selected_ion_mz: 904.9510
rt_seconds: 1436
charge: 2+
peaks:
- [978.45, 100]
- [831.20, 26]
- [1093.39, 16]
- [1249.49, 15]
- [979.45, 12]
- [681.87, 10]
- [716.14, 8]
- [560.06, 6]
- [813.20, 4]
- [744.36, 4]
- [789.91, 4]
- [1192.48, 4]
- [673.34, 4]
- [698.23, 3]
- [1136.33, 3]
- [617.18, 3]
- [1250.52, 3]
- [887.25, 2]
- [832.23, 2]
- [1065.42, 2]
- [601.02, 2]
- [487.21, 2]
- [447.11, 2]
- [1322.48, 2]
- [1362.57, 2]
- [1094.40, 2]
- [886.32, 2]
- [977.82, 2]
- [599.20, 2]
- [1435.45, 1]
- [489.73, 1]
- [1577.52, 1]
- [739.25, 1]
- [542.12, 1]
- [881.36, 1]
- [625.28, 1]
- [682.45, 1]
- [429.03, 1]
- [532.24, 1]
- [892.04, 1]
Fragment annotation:
ion	m/z
y5	487.21
y7	673.34
y8	744.36
y10	978.45
y11	1093.39
y12	1192.48
y13	1249.49
y14^2	681.87
y16^2	789.91
b4	447.11
b5	560.06
b6	617.18
b7	716.14
b8	831.20
b10	1065.42
b11	1136.33
b13	1322.48
b4-18	429.03
b5-18	542.12
b7-18	698.23
b8-18	813.20
b8 iso1	832.23
y10 iso1	979.45
y11 iso1	1094.40
y13 iso1	1250.52
Proposed peptides:
* MVTDIGVDPHAGEIAAGR	near certain
Formula: C76H125N23O26S; Calculated monoisotopic mass: 1807.8887 Da; Precursor mass error: -0.7 ppm; Intensity explained: 91%; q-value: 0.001; Protein: Elongation factor 2 (fusA, Q9HM85); Residues: 296-313; Organism: Halobacterium salinarum; Termini: one end was not made by the enzyme

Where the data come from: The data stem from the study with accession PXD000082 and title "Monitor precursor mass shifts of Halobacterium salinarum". Species listed for the study: Halobacterium salinarum and Homo sapiens. Conditions of this sample: strain: NRC-1; material: gas vesicle-depleted cell lysate; medium: complex Halobacterium medium with trace metals (CM+). enzyme=trypsin. For these measurements the instrument was LTQ Orbitrap and fragmentation was done by CID. Low-resolution MS/MS; allow 0.5 m/z on fragment masses.